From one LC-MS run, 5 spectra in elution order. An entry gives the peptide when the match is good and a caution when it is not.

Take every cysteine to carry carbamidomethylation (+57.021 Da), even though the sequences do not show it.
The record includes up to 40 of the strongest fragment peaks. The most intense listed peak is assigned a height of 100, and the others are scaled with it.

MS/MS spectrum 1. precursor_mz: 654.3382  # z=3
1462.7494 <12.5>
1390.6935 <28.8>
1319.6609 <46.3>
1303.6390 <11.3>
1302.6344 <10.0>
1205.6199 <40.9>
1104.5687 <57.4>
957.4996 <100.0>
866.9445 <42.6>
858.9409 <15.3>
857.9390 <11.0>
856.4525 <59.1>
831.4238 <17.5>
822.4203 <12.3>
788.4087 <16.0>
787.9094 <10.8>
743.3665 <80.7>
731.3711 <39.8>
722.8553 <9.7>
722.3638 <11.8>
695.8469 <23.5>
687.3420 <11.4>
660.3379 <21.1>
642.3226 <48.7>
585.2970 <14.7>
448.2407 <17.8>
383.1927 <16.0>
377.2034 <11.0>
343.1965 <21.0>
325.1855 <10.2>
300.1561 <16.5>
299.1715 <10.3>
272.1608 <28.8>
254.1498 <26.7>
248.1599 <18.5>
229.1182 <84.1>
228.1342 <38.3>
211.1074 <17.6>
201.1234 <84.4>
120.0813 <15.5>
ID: VQASLAANTFTITGHAETK as its M+1 isotope, probability 75%; else VQ(+0.98)ASLAANTFTITGHAETK, probability 15%
Ion assignments (best match): 120.0813 imm(F); 201.1234 int SL; 211.1074 b2-NH3; 228.1342 b2; 248.1599 y2; 254.1498 int ASL-H2O; 272.1608 int ASL; 299.1715 b3; 343.1965 int ASLA; 377.2034 y3; 448.2407 y4; 585.2970 y5; 642.3226 y6; 660.3379 y12++; 687.3420 y13-NH3++; 695.8469 y13++; 722.3638 y14-H2O++; 722.8553 y14-NH3++; 731.3711 y14++; 743.3665 y7; 787.9094 y15++; 788.4087 y15++ isotope; 822.4203 y16-H2O++; 831.4238 y16++; 856.4525 b9; 857.9390 y17-H2O++; 866.9445 y17++; 957.4996 y9; 1104.5687 b11; 1205.6199 y11; 1302.6344 y12-NH3; 1303.6390 y12-NH3 isotope; 1319.6609 y12; 1390.6935 y13

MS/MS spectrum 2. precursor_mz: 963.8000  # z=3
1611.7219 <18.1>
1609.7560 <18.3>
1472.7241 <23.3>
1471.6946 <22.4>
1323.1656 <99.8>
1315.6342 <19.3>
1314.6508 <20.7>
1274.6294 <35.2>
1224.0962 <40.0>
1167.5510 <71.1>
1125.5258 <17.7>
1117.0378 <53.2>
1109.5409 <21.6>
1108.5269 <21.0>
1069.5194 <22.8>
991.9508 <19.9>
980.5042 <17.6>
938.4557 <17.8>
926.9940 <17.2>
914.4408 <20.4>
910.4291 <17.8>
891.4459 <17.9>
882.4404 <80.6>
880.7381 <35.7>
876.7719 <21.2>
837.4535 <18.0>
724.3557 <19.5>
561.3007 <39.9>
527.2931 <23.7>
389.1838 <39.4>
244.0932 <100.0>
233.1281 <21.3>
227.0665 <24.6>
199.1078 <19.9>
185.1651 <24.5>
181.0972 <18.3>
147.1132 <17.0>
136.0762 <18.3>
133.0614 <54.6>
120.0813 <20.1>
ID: DQPTLTFQSVYHFTNSGQLYSQAQK as its M+1 isotope, probability 90%
Elemental formula: C129H190N34O42; Explained intensity: 64%; Bond coverage: 11 of 24; Residues the ladder does not order: D1-Q2, F7-H12, F13-N15, S16-Q18, S21-Q24
Ion assignments: 120.0813 imm(F); 136.0762 imm(Y); 147.1132 y1; 181.0972 int PT-H2O; 199.1078 int PT; 227.0665 b2-NH3; 244.0932 b2; 561.3007 y5; 724.3557 y6; 837.4535 y7; 882.4404 y23+++; 914.4408 b8-NH3; 1108.5269 y19-NH3++; 1109.5409 y10; 1117.0378 y19++; 1167.5510 y20++; 1224.0962 y21++; 1274.6294 y22++; 1314.6508 y23-NH3++; 1323.1656 y23++; 1471.6946 y13

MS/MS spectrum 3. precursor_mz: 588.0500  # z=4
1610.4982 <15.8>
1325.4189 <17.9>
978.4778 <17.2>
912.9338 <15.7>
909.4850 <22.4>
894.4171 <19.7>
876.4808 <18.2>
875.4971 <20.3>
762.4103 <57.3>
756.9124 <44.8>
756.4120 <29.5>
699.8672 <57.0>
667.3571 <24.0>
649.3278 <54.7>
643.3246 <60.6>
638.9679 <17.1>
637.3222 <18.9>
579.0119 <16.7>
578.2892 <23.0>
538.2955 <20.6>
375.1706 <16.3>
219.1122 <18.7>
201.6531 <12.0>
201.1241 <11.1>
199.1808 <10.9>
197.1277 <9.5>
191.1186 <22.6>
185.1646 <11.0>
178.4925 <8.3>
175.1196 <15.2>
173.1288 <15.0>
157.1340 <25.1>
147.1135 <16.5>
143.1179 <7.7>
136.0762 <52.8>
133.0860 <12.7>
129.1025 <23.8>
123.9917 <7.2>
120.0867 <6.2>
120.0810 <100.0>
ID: FAVSQM(+15.99)SALLDSAHLLASSTQR, probability 90%
Elemental formula: C100H165N29O34S; Explained intensity: 52%; Bond coverage: 9 of 21; Residues the ladder does not order: F1-A2, V3-A8, D11-H14, S18-Q21
Ion assignments: 120.0810 imm(F); 175.1196 y1; 191.1186 a2; 219.1122 b2; 578.2892 y5; 643.3246 y12++; 649.3278 y6; 699.8672 y13++; 756.4120 y14++; 756.9124 y14++ isotope; 762.4103 y7; 875.4971 y8

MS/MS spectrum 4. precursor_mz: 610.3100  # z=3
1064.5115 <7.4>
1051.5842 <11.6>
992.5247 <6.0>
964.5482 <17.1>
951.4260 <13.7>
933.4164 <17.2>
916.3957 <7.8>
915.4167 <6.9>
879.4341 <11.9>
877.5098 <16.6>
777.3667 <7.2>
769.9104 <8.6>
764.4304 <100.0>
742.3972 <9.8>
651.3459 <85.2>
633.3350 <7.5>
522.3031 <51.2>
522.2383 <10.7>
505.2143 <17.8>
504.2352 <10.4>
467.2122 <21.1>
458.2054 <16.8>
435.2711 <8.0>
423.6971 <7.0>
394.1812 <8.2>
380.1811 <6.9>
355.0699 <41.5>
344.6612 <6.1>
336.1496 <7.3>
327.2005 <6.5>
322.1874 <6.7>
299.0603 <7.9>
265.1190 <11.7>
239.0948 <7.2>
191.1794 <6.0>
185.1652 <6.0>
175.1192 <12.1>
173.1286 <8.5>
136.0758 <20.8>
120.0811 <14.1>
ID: QQHQPSASSILESLFR as its M+1 isotope, probability 90%
Elemental formula: C79H126N24O26; Explained intensity: 71%; Bond coverage: 11 of 15; Residues the ladder does not order: Q1-H3, P5-A7
Ion assignments: 120.0811 imm(F); 175.1192 y1; 322.1874 y2; 344.6612 b6-H2O++; 380.1811 b7-H2O++; 394.1812 b3; 423.6971 b8-H2O++; 435.2711 y3; 467.2122 b9-H2O++; 504.2352 b4-H2O; 505.2143 b4-NH3; 522.2383 b4; 522.3031 y4; 633.3350 y5-H2O; 651.3459 y5; 764.4304 y6; 777.3667 b7; 877.5098 y7; 933.4164 b9-H2O; 951.4260 b9; 964.5482 y8; 1051.5842 y9; 1064.5115 b10

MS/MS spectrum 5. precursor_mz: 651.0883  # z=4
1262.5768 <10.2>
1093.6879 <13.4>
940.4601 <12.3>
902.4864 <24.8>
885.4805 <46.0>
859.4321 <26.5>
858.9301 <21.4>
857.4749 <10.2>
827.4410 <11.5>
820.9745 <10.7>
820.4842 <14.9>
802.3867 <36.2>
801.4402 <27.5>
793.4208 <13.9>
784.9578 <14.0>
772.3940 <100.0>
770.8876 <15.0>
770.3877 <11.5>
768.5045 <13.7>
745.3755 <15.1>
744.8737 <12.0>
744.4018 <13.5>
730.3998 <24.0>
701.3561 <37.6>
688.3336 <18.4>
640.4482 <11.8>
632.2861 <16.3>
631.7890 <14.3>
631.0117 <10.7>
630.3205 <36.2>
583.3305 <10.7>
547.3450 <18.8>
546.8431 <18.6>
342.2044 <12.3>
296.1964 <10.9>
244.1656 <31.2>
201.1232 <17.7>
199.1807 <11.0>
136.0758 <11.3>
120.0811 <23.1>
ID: RASISDAALLDIIYM(+15.99)QFHQHQK, probability 90%
Elemental formula: C115H181N33O34S; Explained intensity: 61%; Bond coverage: 8 of 21; Residues the ladder does not order: R1-D6, Y14-K22
Ion assignments: 120.0811 imm(F); 136.0758 imm(Y); 201.1232 int SI; 342.2044 int LLD; 630.3205 b6; 631.7890 y9++; 632.2861 y9++ isotope; 688.3336 y10++; 701.3561 b7; 744.4018 a8; 744.8737 y11++; 745.3755 y11++ isotope; 770.3877 y12-CH4SO++; 770.8876 y12-CH4SO++ isotope; 772.3940 b8; 802.3867 y12++; 858.9301 y13++; 859.4321 y13++ isotope; 885.4805 b9; 1262.5768 y9

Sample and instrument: Biological source: Homo sapiens. The proteins had been digested by trypsin. Precursor fragmentation: HCD.